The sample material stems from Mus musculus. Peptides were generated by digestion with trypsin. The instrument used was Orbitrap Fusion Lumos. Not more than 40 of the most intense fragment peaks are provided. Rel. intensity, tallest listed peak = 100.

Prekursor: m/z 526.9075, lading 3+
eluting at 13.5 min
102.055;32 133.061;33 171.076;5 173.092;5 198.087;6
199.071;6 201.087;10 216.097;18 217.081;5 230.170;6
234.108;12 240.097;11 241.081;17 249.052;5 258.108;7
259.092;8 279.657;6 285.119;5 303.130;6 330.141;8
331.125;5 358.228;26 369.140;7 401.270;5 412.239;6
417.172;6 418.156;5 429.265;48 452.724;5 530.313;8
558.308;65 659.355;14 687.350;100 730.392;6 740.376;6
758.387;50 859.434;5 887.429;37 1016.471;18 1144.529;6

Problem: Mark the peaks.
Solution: y1 +N = 133.061, y2 +T = 234.108, b1 +[TMT6plex]-Q = 358.228, b2 +A = 429.265, b3 +E = 558.308, b4 +E = 687.350, b5 +A = 758.387, b6 +E = 887.429, b7 +E = 1016.471, b8 +Q = 1144.529, y2-H2O = 216.097, y2-NH3 = 217.081, y3-H2O = 330.141, y3-NH3 = 331.125, y4-H2O = 417.172, y4-NH3 = 418.156, b2-NH3 = 412.239, b5-H2O = 740.376, a2 = 401.270, a3 = 530.313, a4 = 659.355, a5 = 730.392, a6 = 859.434, int(AE-CO) = 173.092, int(AE) = 201.087, int(EQ-H2O) = 240.097, int(EE-H2O) = 241.081, int(EQ) = 258.108, int(EE) = 259.092, int(SNT-H2O) = 285.119, int(SNT) = 303.130, immonium E = 102.055, cleaved tag = 230.170

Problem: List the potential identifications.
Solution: [TMT6plex]-QAEEAEEQSNTN
Est. probability: 99%

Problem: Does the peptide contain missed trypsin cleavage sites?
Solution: None were missed.

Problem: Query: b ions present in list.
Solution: b1, b2, b3, b4, b5, b6, b7 and b8.